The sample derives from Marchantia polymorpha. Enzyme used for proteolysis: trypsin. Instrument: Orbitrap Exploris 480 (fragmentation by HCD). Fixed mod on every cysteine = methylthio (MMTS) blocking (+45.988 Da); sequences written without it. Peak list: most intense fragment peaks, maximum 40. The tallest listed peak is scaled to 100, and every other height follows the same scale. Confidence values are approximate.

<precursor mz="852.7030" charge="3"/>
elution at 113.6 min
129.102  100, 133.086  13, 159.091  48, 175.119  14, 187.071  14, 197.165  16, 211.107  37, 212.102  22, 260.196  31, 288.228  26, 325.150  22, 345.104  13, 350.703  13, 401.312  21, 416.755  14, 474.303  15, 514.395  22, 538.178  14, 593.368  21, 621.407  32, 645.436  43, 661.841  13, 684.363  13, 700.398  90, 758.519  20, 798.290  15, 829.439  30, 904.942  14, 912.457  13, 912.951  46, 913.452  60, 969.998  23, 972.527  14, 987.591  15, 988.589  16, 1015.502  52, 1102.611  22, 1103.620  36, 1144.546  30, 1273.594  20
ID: LN[Ammonia-loss]NDDQDADLWEEGEEPETVVR (35%); else anything else (65%)
Matched peaks: imm(W) 159.091, y1 175.119, b2 211.107, b3 325.150, internal NDD 345.104, y6(2+) 350.703, y4 474.303, b5-17 538.178, y6 700.398, b7 798.290, y7 829.439, y9 1015.502, y10 1144.546, y11 1273.594